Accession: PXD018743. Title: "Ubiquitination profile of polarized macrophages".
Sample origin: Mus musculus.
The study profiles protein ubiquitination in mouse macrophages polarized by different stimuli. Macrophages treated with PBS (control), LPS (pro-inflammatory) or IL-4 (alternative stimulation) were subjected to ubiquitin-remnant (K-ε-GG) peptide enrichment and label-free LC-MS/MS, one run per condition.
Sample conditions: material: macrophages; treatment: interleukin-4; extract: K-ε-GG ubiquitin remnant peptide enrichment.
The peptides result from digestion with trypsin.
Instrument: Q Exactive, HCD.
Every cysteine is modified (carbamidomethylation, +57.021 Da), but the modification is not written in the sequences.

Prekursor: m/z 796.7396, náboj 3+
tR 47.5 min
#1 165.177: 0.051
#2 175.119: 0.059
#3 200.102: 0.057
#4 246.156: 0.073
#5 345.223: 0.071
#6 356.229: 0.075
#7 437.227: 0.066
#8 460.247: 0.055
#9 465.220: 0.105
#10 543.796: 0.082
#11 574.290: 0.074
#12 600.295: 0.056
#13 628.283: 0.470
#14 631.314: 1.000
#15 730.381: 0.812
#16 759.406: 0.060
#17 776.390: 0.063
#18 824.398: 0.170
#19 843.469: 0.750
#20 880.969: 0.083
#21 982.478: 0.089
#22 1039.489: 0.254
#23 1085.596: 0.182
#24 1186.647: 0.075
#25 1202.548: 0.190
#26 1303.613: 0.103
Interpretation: AQQHYPVSAGYTK(gg)LVGNDVAR
Estimated confidence: almost certain
Other possibilities: nothing close
PTMs: a diglycine remnant of ubiquitin on K13
Molecular formula: C104H162N32O33
Precursor mass error: -0.5 ppm
Explained intensity: 94%
Cleavages seen: 16 of 20
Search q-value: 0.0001
Order not fixed by the main ion series: A1-Q2, Q3-H4, P6-V7, S8-A9
Peak annotations: 175.119 y(1) | 200.102 b(2) | 246.156 y(2) | 345.223 y(3) | 356.229 internal K(gg)L | 437.227 a(4) | 460.247 y(4) | 465.220 b(4) | 574.290 y(5) | 628.283 b(5) | 631.314 y(6) | 730.381 y(7) | 824.398 b(7) | 843.469 y(8) | 880.969 y(16)++ | 982.478 b(9) | 1039.489 b(10) | 1085.596 y(9) | 1186.647 y(10) | 1202.548 b(11) | 1303.613 b(12)